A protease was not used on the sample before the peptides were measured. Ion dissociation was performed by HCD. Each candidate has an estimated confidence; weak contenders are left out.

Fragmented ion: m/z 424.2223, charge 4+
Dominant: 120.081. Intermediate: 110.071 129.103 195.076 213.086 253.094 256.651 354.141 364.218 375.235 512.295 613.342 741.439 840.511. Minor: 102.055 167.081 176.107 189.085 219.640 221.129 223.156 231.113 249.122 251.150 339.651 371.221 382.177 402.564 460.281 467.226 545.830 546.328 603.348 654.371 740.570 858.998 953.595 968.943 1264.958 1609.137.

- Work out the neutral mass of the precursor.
  Neutral mass: 1692.860 Da; formula: (m/z − 1.00728) × 4.

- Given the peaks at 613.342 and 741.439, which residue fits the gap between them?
  A gap of 128.097 fits lysine (K), residue mass 128.095.

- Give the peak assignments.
  * 375.235 = y(3)
* 512.295 = y(4)
* 256.651 = y(4)(2+)
* 613.342 = y(5)
* 741.439 = y(6)
* 371.221 = y(6)(2+)
* 840.511 = y(7)
* 953.595 = y(8)
* 545.830 = y(9)(2+)
* 364.218 = y(9)(3+)
* 603.348 = y(10)(2+)
* 402.564 = y(10)(3+)
* 213.086 = a(2)
* 221.129 = int. FT-28
* 223.156 = int. HL-28
* 231.113 = int. FT-18
* 249.122 = int. FT
* 251.150 = int. HL
* 253.094 = int. DH
* 354.141 = int. TDH
* 467.226 = int. TDHL
* 102.055 = E immonium
* 110.071 = H immonium
* 120.081 = F immonium
* 546.328 = y(9)(2+) 13C

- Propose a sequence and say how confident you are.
  (-17.03)-QEFTDHLVKTHTRV
Chance of being right: 99%

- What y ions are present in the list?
  y3, y4, y5, y6, y7, y8, y9 and y10.